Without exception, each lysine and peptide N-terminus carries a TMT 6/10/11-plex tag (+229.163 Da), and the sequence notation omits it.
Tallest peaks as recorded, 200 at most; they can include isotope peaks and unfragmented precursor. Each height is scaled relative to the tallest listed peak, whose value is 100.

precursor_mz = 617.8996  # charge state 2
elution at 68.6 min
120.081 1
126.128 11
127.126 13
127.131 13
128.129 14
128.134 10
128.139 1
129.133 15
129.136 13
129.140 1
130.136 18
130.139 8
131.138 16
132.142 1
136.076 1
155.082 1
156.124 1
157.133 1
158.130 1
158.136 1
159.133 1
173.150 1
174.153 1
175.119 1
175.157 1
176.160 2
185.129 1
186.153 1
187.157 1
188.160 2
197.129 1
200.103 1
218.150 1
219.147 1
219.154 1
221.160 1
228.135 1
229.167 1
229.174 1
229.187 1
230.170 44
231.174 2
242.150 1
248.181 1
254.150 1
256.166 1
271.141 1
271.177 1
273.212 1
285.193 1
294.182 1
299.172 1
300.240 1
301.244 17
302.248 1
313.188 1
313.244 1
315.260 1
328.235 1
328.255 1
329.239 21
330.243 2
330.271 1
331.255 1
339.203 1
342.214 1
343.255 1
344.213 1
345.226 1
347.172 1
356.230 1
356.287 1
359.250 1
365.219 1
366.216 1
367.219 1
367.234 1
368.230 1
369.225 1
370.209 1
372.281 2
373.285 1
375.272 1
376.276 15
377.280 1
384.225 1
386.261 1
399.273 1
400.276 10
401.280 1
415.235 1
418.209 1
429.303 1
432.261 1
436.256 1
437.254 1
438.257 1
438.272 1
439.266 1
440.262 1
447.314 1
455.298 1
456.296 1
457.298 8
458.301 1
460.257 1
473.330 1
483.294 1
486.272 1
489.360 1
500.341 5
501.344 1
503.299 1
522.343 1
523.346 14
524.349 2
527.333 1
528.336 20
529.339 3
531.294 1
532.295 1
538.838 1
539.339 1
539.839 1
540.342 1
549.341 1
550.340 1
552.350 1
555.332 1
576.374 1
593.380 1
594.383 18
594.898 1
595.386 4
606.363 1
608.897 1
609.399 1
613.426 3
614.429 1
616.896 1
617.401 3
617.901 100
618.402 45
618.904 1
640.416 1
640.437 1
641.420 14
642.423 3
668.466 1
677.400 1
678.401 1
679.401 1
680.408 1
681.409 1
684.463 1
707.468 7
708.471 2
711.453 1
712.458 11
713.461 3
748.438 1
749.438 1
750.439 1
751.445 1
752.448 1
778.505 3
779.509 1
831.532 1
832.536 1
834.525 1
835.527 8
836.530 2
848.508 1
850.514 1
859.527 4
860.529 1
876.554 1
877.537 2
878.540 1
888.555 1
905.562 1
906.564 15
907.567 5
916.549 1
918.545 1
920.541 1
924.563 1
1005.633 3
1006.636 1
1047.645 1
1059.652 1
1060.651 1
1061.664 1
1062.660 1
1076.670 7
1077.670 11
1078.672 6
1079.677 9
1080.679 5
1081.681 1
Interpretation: VAGAIAFK (0.99)
Modifications: only the fixed ones
Molecular formula: C53[13C]8H101N11[15N]2O13
Monoisotopic mass: 1233.7851 Da
Mass error: -0.4 ppm
Matched intensity: 86%
Backbone bonds with an ion: 7 of 7
Protein: Exportin-2 (Cse1, Q9XZU1)
Protein positions: 61-68
Species: Drosophila melanogaster
Observed mass: 1233.785 Da
Residues whose order the peaks leave open: none
Annotation: y1+ 376.276 | y2+ 523.346 | y3+ 594.383 | y4+ 707.468 | y5+ 778.505 | y6+ 835.527 | y7+ 906.564 | b1+ 329.239 | b2+ 400.276 | b3+ 457.298 | b4+ 528.336 | b5+ 641.420 | b6+ 712.458 | b7+ 859.527 | y1-NH3+ 359.250 | y3-H2O+ 576.374 | a1+ 301.244 | a2+ 372.281 | a3+ 429.303 | a4+ 500.341 | a5+ 613.426 | a6+ 684.463 | a7+ 831.532 | p-H2O++ 608.897 | p++ 617.901 | internal AI-CO 157.133 | internal AI 185.129 | internal AGA 200.103 | internal GAI 242.150 | internal AIA 256.166 | internal AGAI 313.188 | Imm-F 120.081 | whole tag 230.170 | reporter 126.128 | reporter 127.126 | reporter 127.131 | reporter 128.129 | reporter 128.134 | reporter 128.139 | reporter 129.133 | reporter 129.136 | reporter 129.140 | reporter 130.136 | reporter 130.139 | reporter 131.138 | reporter isotope 132.142 | whole tag isotope 231.174 | a1+ isotope 302.248 | b1+ isotope 330.243 | a2+ isotope 373.285 | y1+ isotope 377.280 | b2+ isotope 401.280 | b3+ isotope 458.301 | a4+ isotope 501.344 | y2+ isotope 524.349 | b4+ isotope 529.339 | y3+ isotope 595.386 | p-H2O++ isotope 609.399 | a5+ isotope 614.429 | p++ isotope 618.402 | p++ 2nd isotope 618.904 | b5+ isotope 642.423 | y4+ isotope 708.471 | b6+ isotope 713.461 | y5+ isotope 779.509 | a7+ isotope 832.536 | y6+ isotope 836.530 | b7+ isotope 860.529 | y7+ isotope 907.567

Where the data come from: Origin (species): Drosophila melanogaster. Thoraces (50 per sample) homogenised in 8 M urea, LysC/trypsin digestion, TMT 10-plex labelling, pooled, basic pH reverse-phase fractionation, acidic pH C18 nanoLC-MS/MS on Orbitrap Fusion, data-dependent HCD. The sample: run type: fraction series; strain: w1118; material: thorax (skeletal muscle), male; mixed conditions: age 1 week and 8 weeks; fraction: 11. The digest was prepared with trypsin. Note that the data were acquired on Orbitrap Fusion with HCD fragmentation.